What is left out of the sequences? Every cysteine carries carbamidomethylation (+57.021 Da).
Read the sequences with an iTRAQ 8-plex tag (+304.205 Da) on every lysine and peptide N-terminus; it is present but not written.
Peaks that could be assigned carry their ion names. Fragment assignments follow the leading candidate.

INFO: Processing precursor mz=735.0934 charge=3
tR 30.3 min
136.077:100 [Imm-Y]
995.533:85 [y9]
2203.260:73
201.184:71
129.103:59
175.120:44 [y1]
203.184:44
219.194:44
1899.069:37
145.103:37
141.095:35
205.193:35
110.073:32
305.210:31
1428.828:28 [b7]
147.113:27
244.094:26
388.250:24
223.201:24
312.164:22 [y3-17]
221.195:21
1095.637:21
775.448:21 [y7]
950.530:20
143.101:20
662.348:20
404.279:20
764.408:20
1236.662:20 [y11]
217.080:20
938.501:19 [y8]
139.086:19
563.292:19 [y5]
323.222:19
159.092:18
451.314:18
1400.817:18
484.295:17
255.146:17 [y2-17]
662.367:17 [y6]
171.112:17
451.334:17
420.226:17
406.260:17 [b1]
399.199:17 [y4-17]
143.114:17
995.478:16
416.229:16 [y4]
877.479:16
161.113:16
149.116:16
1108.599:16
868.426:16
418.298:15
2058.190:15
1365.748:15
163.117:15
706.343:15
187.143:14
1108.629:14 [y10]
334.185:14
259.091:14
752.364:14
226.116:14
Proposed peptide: TKEQLGYIVFSGPR
P(correct): 99%
Runners-up: nothing close
PTMs: only the fixed ones | Molecular formula: C87[13C]14H163N25[15N]2O27 | Precursor mass error: -1.7 ppm | Source protein: Insulin degrading enzyme (IDE, A0ABI7XGX2) | Precursor neutral mass: 2202.258 Da | Stretches of unproven order: K2-E3, S11-P13

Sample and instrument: The sample was prepared from Felis catus. The protein sample was treated with trypsin for digestion. The measurements were made on TripleTOF 5600.